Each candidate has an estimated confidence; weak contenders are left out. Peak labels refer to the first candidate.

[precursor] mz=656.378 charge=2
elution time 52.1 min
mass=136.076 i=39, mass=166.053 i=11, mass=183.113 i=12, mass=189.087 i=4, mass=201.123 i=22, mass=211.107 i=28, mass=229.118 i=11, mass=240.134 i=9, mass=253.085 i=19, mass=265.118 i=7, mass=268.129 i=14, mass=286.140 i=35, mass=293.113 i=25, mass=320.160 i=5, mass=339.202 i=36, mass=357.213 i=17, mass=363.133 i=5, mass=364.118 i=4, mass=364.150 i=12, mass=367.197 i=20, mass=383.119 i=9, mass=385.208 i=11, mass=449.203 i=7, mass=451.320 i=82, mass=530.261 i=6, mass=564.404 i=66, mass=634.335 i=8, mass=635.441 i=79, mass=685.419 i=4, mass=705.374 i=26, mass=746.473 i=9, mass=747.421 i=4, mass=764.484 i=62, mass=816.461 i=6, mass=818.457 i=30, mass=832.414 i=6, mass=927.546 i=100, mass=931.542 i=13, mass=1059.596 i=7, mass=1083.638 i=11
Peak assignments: {"451.320": "y1", "564.404": "y2", "635.441": "y3", "764.484": "y4", "927.546": "y5", "1083.638": "y7", "229.118": "b2", "286.140": "b3", "385.208": "b4", "746.473": "y4-18", "211.107": "b2-18", "268.129": "b3-18", "367.197": "b4-18", "530.261": "b5-18", "201.123": "a2", "357.213": "a4", "265.118": "int(YE-28)", "293.113": "int(YE)", "320.160": "int(GVY)", "364.150": "int(YEA)", "449.203": "int(GVYE)", "136.076": "imm(Y)"}
Putative IDs:
  EVGVYEALK(+304.21) | high
Mods: a TMTpro tag on K9 | Formula: C54[13C]7H99N11[15N]2O18 | Calculated monoisotopic mass: 1310.7407 Da | Explained intensity: 76% | Bonds covered: 7 of 8 | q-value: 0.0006 | Protein: Malate dehydrogenase, cytoplasmic (Mdh1, P14152) | Location: 206-214 | Taxon: Mus musculus | Observed mass: 1310.741 Da | Residues the ladder does not order: E1-V2

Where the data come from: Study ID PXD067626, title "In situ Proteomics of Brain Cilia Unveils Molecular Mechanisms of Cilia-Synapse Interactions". Organism(s): Mus musculus. Recorded for this sample: extract: streptavidin-enriched biotinylated proteins; fraction: fraction 2. Enzyme: trypsin. The data were collected using HCD fragmentation.